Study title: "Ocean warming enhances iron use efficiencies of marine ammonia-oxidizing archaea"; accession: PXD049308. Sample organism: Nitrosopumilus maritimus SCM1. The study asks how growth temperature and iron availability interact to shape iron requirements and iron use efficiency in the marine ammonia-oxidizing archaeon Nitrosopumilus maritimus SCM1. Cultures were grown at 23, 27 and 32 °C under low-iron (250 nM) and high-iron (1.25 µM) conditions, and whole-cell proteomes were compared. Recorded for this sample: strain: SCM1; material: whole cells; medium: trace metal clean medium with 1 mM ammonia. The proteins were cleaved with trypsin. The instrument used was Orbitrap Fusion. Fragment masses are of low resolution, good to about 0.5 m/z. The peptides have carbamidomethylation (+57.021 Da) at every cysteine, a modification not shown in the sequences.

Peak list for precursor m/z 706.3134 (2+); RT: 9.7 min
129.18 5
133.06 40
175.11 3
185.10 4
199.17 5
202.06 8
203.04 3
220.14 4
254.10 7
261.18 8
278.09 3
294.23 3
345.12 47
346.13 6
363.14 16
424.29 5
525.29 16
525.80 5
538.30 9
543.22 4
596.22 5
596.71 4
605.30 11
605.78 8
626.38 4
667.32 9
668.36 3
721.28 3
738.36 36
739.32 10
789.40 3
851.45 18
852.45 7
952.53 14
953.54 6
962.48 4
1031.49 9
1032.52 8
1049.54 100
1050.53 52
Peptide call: DSCPTIAENYNK
Confidence in the match: secure, 99%
Mods: only the fixed ones | Calculated mass: 1410.6085 Da | Share of listed intensity explained: 76% | Bonds covered: 9 of 11 | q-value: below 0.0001 | From protein: Thrombospondin type 3 repeat (Nmar_1526, A9A4W8) | Residues: 452-463 | Organism: Nitrosopumilus maritimus | Precursor neutral mass: 1410.612 Da
What each peak is:
129.18 5 y1-H2O
133.06 40 n/a
175.11 3 a2
185.10 4 b2-H2O
199.17 5 n/a
202.06 8 n/a
203.04 3 n/a
220.14 4 n/a
254.10 7 n/a
261.18 8 y2
278.09 3 n/a
294.23 3 n/a
345.12 47 b3-H2O
346.13 6 n/a
363.14 16 b3
424.29 5 y3
525.29 16 y9^2+
525.80 5 n/a
538.30 9 y4
543.22 4 b5-H2O
596.22 5 n/a
596.71 4 n/a
605.30 11 y10^2+
605.78 8 n/a
626.38 4 n/a
667.32 9 y5
668.36 3 y5 M+1
721.28 3 y6-NH3
738.36 36 y6
739.32 10 y6 M+1
789.40 3 n/a
851.45 18 y7
852.45 7 y7 M+1
952.53 14 y8
953.54 6 y8 M+1
962.48 4 n/a
1031.49 9 y9-H2O
1032.52 8 n/a
1049.54 100 y9
1050.53 52 y9 M+1